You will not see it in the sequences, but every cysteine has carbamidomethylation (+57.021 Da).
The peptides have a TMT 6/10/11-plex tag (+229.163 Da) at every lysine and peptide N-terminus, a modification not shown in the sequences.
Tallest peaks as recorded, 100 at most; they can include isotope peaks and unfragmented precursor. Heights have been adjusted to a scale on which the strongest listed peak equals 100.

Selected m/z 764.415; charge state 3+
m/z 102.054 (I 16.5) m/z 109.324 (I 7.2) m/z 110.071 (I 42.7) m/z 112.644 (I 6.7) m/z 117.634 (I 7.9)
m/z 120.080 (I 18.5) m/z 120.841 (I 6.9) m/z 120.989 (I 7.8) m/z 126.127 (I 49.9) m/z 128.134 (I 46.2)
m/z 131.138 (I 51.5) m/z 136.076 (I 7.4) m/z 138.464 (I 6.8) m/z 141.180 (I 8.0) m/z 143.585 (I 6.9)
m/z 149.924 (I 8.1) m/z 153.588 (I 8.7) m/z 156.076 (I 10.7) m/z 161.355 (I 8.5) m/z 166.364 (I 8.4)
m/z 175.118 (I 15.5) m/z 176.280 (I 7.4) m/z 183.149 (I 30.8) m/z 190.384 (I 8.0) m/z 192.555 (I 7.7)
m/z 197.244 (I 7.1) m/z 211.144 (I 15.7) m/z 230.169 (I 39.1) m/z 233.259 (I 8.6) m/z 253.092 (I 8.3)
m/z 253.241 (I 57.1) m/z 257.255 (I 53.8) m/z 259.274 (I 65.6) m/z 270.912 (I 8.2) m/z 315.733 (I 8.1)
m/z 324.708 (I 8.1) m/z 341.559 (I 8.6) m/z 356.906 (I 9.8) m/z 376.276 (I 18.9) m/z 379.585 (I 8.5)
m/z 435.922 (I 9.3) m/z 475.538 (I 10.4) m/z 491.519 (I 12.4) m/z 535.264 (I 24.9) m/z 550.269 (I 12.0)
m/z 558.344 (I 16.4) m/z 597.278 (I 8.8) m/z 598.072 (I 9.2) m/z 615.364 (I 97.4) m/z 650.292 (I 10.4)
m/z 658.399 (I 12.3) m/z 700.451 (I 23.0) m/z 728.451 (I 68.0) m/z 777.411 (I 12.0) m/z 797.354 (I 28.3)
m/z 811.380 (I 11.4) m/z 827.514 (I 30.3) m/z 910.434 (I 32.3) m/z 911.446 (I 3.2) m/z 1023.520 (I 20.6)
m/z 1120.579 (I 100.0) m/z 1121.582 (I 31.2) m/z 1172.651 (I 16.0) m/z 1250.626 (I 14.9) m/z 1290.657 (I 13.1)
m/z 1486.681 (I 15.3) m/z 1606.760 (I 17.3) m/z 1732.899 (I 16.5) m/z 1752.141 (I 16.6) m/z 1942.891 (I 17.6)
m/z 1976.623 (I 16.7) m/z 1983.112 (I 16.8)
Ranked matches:
1. SQIGIVSQEPILFDCSIR 0.99
Formula: C98[13C]4H168N25[15N]O31S
Monoisotopic mass: 2290.2194 Da
Bond coverage: 11 of 17
Observed mass: 2290.223 Da
Order not shown by the fragments: S1-I3, S7-E9, C15-I17
What each peak is: {"175.12": "y1 +R", "535.26": "y4 +CSI", "650.29": "y5 +D", "797.35": "y6 +F", "910.43": "y7 +L", "1023.52": "y8 +I", "1120.58": "y9 +P", "558.34": "b3 +SQI", "615.36": "b4 +G", "728.45": "b5 +I", "827.51": "b6 +V", "700.45": "a5", "102.05": "imm(E)", "120.08": "imm(F)", "230.17": "cleaved tag", "126.13": "tag reporter", "128.13": "tag reporter", "131.14": "tag reporter", "1121.58": "y9 isotope"}

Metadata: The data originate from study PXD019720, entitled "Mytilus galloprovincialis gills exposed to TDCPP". Origin (species): Mytilus galloprovincialis. The sample: run type: fraction series; material: gills; mixed conditions: control, solvent control (acetone) and TDCPP 10 µg/L at 7 and 28 days; extract: high pH reversed-phase peptide fraction; fraction: fraction 5. Digestion of the proteins employed trypsin. Instrument = LTQ Orbitrap Elite.